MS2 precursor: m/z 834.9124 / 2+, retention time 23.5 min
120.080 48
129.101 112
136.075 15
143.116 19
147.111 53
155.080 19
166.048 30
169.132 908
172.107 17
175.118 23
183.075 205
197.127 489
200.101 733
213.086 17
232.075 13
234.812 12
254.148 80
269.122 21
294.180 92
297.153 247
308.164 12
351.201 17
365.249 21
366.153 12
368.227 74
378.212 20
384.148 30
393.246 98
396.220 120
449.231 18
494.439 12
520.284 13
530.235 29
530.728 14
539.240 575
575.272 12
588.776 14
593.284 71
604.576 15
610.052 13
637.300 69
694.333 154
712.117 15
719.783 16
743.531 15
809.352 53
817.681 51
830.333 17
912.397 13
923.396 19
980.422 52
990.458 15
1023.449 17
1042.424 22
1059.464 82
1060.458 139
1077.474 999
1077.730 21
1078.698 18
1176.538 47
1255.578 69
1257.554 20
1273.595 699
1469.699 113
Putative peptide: AQPVPVPGNDTGSSNTK (confidence 99%)
Modified residues: none
Elemental formula: C69H113N21O27
Theoretical neutral mass: 1667.8115 Da
Matched intensity: 91%
Taxon: Phaeodactylum tricornutum
Precursor neutral mass: 1667.810 Da
Residues the ladder does not order: A1-Q2, G12-S13, S14-T16
Ion assignments: y1 147.111, y4 449.231, y6 593.284, y7 694.333, y8 809.352, y9 923.396, y10 980.422, y11 1077.474, y11++ 539.240, y12 1176.538, y12++ 588.776, y13 1273.595, y13++ 637.300, y15 1469.699, b2 200.101, b3 297.153, b4 396.220, y1-H2O 129.101, y6-H2O 575.272, y11-H2O 1059.464, y11-H2O++ 530.235, y11-NH3++ 530.728, y13-H2O 1255.578, b2-NH3 183.075, b4-H2O 378.212, a2 172.107, a4 368.227, internal-PG 155.080, internal-PV-CO 169.132, internal-PV 197.127, internal-VPG 254.148, internal-PGN 269.122, internal-PVP 294.180, internal-PVPG 351.201, internal-PGND 384.148, internal-PVPV 393.246

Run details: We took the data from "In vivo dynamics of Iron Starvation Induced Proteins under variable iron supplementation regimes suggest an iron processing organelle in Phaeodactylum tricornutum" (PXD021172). Taxon: Phaeodactylum tricornutum. Recorded for this sample: material: cells. The proteins were cleaved with trypsin. The spectra were recorded on Q Exactive Plus.